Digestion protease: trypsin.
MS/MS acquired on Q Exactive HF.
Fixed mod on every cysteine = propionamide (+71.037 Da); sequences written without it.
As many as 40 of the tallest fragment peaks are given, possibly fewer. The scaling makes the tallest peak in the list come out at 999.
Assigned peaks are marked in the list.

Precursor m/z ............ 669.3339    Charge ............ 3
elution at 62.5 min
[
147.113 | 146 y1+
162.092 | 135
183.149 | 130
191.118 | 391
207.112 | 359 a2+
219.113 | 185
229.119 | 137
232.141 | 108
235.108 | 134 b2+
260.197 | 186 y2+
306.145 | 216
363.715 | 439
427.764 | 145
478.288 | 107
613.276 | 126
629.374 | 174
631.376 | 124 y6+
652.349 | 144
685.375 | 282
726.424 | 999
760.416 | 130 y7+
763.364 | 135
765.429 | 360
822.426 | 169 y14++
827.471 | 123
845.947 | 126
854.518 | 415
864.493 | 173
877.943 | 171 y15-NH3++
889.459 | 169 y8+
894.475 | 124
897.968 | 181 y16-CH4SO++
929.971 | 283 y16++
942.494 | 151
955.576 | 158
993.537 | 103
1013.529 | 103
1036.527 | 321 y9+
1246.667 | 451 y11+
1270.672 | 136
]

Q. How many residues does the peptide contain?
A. 17 amino acid residues.

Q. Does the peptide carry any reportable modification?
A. Yes. Modification list: oxidation on M4.

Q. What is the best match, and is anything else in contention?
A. FSQM[Oxidation]LHPIFEEASNVIK, probability 90%